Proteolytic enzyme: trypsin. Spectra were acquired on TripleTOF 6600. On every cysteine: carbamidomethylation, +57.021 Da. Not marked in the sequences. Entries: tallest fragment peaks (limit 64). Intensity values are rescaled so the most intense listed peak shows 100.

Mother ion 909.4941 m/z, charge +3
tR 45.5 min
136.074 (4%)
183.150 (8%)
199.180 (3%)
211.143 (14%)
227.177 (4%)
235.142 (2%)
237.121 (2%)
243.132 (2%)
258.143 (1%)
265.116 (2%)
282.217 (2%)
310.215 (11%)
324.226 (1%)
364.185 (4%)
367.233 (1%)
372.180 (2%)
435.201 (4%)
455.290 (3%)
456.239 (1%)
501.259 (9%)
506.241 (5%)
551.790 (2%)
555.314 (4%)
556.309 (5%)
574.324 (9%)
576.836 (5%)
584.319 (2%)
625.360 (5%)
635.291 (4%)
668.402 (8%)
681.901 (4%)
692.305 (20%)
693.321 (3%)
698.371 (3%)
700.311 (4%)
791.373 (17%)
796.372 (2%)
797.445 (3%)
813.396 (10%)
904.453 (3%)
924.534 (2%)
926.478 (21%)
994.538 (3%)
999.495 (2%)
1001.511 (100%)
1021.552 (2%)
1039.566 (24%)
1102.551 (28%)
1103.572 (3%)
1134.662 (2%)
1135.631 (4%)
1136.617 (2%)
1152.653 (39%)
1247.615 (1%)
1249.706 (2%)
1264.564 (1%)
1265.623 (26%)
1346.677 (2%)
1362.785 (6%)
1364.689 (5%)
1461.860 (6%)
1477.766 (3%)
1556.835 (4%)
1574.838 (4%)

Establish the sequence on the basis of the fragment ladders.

The precursor, m/z 909.4941 with charge state 3+, has neutral mass 2725.460 Da.

In the y series, reading runs from the C-terminus and begins at water plus a proton (19.018):
y? 435.201: +416.183 = an open gap
y? 506.241: +71.040 = A
y? 635.291: +129.050 = E
y? 692.305: +57.014 = G
y? 791.373: +99.068 = V
y? 904.453: +113.080 = L/I
y? 1001.511: +97.058 = P
y? 1102.551: +101.040 = T
y? 1265.623: +163.072 = Y
y? 1364.689: +99.066 = V
y? 1477.766: +113.077 = L/I
y? 1574.838: +97.072 = P
Intact peptide (MH+) less the final y ion: 1151.63 = an open gap

Stepping through the b ions from the N-terminus, beginning from a proton (1.007):
b2 227.177: +226.170 = maybe L/I + L/I
b4 455.290: +228.113 = possibly D + L/I, or E + V, or M + P
b6 668.402: +213.112 = possibly G + R, or N + V
b7 797.445: +129.043 = E
b8 926.478: +129.033 = E
b9 1039.566: +113.088 = L/I
b10 1152.653: +113.087 = L/I
b11 1249.706: +97.053 = P
b12 1362.785: +113.079 = L/I
b13 1461.860: +99.075 = V

These singly charged ions give only part of the sequence: {226.170}{228.113}{213.112}EELLPLVYTPLVGEA{416.183}. Each L may be isoleucine.

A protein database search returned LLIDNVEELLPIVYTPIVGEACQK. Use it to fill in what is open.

226.170 = LL (calculated 226.168)
228.113 = ID (calculated 228.111)
213.112 = NV (calculated 213.111)
416.183 = C(cam)QK (calculated 416.184)
The whole peptide comes to 2725.461 Da, against 2725.460 measured.

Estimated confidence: 0.99
Matched peaks:
- 435.201: y3
- 506.241: y4
- 635.291: y5
- 692.305: y6
- 791.373: y7
- 904.453: y8
- 1001.511: y9
- 501.259: y9++
- 1102.551: y10
- 551.790: y10++
- 1265.623: y11
- 1364.689: y12
- 1477.766: y13
- 1574.838: y14
- 1136.617: y20++
- 227.177: b2
- 455.290: b4
- 668.402: b6
- 797.445: b7
- 926.478: b8
- 1039.566: b9
- 1152.653: b10
- 1249.706: b11
- 1362.785: b12
- 1461.860: b13
- 258.143: y2-NH3
- 1247.615: y11-H2O
- 1346.677: y12-H2O
- 1556.835: y14-H2O
- 1021.552: b9-H2O
- 1134.662: b10-H2O
- 1135.631: b10-NH3
- 199.180: a2
- 183.150: int(LP-CO)
- 211.143: int(LP)
- 243.132: int(EL)
- 310.215: int(PIV)
- 364.185: int(VYT)
- 367.233: int(PIVG)
- 372.180: int(EEL)
- 574.324: int(PIVYT)
- 136.074: imm. Y